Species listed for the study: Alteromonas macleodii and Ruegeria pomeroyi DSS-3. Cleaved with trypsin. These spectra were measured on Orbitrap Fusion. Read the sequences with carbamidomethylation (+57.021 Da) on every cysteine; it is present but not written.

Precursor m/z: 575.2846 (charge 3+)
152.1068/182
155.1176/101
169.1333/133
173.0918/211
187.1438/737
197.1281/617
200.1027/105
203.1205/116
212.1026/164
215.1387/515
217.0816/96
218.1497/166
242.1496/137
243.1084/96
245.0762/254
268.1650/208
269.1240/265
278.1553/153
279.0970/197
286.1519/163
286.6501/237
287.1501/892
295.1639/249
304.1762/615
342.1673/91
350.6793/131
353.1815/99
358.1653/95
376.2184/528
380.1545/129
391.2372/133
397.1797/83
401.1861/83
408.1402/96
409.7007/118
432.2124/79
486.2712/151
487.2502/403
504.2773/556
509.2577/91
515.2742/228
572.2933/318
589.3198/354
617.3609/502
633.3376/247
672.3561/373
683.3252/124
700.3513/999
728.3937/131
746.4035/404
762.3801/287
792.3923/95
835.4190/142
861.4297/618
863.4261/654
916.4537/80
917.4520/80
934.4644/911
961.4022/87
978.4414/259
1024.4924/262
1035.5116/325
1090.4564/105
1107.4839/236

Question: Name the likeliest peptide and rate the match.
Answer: FRPNGQYDEIQASAK
How sure: secure, 99%
Other contenders: none close

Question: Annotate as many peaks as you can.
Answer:
  700.3513 b6
  287.1501 b2-NH3
  861.4297 y8
  304.1762 b2
  504.2773 y5
  376.2184 y4
  617.3609 y6
  746.4035 y7
  487.2502 y5-NH3
  672.3561 a6
  572.2933 b5
  269.1240 int PNG
  1024.4924 y9
  978.4414 b8
  245.0762 int DE
  286.6501 b5++
  1107.4839 b9
  515.2742 b4
  279.0970 int YD
  218.1497 y2
  212.1026 int PN
  486.2712 y5-H2O
  242.1496 int IQ
  350.6793 b6++
  728.3937 y7-H2O
  683.3252 b6-NH3
  1090.4564 b9-NH3
  200.1027 int QA
  408.1402 int YDE
  217.0816 int DE-CO
  342.1673 b6-NH3++
  397.1797 int PNGQ
  432.2124 b7++

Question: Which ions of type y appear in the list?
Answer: y2, y4, y5, y6, y7, y8 and y9.

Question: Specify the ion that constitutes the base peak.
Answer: The signal at m/z 700.3513 corresponds to b6, namely the first 6 residues (FRPNGQ), charge 1+.

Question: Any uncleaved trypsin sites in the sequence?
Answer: Missed sites: 0.